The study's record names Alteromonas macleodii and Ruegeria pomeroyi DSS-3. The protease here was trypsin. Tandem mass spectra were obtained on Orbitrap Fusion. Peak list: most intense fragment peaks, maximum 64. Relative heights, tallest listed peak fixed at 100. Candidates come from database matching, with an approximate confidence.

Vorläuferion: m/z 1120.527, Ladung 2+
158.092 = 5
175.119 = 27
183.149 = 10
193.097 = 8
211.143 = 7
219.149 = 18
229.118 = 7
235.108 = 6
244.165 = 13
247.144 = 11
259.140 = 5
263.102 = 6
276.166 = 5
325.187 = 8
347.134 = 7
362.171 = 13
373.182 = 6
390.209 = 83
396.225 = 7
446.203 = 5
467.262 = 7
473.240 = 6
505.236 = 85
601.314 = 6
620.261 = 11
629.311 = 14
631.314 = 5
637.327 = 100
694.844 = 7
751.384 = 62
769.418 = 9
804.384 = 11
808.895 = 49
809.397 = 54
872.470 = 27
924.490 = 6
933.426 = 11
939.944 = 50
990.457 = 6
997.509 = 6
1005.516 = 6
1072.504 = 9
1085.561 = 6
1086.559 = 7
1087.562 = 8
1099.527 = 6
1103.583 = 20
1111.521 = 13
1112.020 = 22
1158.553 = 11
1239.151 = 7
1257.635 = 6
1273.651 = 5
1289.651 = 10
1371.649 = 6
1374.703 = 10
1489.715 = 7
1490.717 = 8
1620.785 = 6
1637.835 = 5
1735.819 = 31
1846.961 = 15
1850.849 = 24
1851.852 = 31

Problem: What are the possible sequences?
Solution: FVDFDDLDALREAIDDNTR
How sure: confident
Competing matches: none found

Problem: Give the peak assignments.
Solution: 158.092 -> y1-NH3, 175.119 -> y1, 219.149 -> a2, 229.118 -> int. DL, 235.108 -> int. DF-CO, 247.144 -> b2, 259.140 -> y2-NH3, 263.102 -> int. DF, 276.166 -> y2, 362.171 -> b3, 373.182 -> y3-NH3, 390.209 -> y3, 505.236 -> y4, 620.261 -> y5, 637.327 -> y11 2+, 694.844 -> y12 2+, 751.384 -> y13 2+, 804.384 -> y7, 808.895 -> y14 2+, 809.397 -> y14 2+ isotope, 933.426 -> y8, 939.944 -> y16 2+, 1072.504 -> y9-NH3, 1111.521 -> prec-H2O 2+, 1112.020 -> prec-NH3 2+, 1273.651 -> y11, 1371.649 -> y12-NH3, 1620.785 -> b14, 1735.819 -> b15, 1850.849 -> b16, 1851.852 -> b16 isotope

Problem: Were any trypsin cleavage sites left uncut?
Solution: It contains 1, located after R11.